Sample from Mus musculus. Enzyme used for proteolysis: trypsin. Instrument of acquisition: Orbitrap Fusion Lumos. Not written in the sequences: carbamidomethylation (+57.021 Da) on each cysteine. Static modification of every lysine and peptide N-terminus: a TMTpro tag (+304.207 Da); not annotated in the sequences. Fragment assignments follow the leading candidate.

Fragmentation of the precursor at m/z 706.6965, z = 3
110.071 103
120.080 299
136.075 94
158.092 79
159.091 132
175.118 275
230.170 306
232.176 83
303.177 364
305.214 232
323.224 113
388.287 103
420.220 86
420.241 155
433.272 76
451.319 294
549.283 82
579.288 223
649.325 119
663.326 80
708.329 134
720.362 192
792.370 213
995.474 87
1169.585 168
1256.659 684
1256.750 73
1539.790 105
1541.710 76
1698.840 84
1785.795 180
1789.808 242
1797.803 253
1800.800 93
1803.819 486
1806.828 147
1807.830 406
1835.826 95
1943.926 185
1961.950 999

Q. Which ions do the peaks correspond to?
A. 175.12 y1 +R, 303.18 y2 +Q, 579.29 y4 +FE, 708.33 y5 +E, 1698.84 y10, 420.24 b1 +D, 549.28 b2 +E, 663.33 b3 +N, 792.37 b4 +E, 1539.79 b7 +WKE, 158.09 y1-NH3, 120.08 imm(F), 159.09 imm(W), 305.21 intact tag

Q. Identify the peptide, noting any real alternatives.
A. DENEWKEFEQR
Assignment confidence: very strong, 99%